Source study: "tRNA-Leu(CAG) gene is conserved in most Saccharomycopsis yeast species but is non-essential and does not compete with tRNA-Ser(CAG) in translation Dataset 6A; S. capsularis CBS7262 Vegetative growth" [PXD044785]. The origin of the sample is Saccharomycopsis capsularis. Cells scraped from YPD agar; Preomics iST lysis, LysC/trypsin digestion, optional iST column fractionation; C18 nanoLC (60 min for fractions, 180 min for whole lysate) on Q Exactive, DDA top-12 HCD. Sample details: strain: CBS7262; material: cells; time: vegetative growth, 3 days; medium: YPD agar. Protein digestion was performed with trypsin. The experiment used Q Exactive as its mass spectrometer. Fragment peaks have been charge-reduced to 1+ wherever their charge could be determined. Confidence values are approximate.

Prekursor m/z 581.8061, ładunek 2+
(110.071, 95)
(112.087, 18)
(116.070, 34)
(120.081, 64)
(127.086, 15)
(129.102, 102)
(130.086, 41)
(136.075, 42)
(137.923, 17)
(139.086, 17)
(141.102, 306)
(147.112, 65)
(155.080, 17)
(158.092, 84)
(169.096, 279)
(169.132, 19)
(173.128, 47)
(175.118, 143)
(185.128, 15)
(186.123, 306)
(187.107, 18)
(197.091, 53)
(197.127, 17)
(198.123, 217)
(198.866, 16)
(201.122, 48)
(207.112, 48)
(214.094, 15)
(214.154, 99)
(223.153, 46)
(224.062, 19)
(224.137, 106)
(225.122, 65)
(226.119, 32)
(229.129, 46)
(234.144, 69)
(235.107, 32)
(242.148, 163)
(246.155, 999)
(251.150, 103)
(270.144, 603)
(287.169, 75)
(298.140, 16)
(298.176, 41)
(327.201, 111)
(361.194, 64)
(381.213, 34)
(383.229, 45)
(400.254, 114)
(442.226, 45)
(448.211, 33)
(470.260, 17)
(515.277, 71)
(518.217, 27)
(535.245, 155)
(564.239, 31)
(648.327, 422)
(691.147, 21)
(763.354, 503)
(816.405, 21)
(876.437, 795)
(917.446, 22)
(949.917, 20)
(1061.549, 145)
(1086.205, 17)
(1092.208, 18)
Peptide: TK[Carbamidomethyl]LDISSDAR [fairly confident]
Mods: carbamidomethylation on K2; Error: -1.1 ppm; Neutral mass: 1161.598 Da; Stretches of unproven order: S7-D8
Interpreted peaks: 112.087 is immonium R-NH3 | 158.092 is y1-NH3 | 173.128 is int IS-CO | 175.118 is y1 | 201.122 is int IS | 229.129 is y2-NH3 | 246.155 is y2 | 270.144 is b2-NH3 | 287.169 is b2 | 383.229 is b3-NH3 | 400.254 is b3 | 448.211 is y4 | 515.277 is b4 | 518.217 is y5-NH3 | 535.245 is y5 | 648.327 is y6 | 763.354 is y7 | 876.437 is y8 | 917.446 is b8 | 1061.549 is y9